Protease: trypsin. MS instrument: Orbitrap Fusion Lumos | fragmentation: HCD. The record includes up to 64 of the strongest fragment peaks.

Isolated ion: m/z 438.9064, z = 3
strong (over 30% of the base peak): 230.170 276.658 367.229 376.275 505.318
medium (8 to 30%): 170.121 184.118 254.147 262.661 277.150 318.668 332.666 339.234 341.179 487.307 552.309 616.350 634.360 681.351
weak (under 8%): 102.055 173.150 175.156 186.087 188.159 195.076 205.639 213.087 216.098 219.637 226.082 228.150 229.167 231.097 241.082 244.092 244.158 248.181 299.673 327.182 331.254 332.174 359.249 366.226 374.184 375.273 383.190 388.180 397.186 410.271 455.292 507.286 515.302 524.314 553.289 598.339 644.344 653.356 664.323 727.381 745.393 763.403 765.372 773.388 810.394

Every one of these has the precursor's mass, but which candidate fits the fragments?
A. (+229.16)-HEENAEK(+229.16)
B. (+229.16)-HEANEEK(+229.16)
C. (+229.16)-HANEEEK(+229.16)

Answer C: (+229.16)-HANEEEK(+229.16). b and y ions with a match: 5 for A, 8 for B and 12 for C.

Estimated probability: 99%
Peak assignments:
b1 367.229
tag ion 230.170
y1 376.275
y2 505.318
b3²⁺ 276.658
b3 552.309
y2-H2O 487.307
b1²⁺ 184.118
a1 339.234
y3 634.360
b4-NH3²⁺ 332.666
y3-H2O 616.350
b4²⁺ 341.179
b4 681.351
y4-H2O 745.393
a2 410.271
y4 763.403
a4 653.356
b2²⁺ 219.637
a3 524.314
y2-H2O²⁺ 244.158
int AN 186.087
immonium E 102.055
b4-NH3 664.323
b4-H2O²⁺ 332.174
int NE-H2O 226.082
int NE 244.092
int NE-CO 216.098
b5-NH3²⁺ 397.186
b5 810.394
y1-NH3 359.249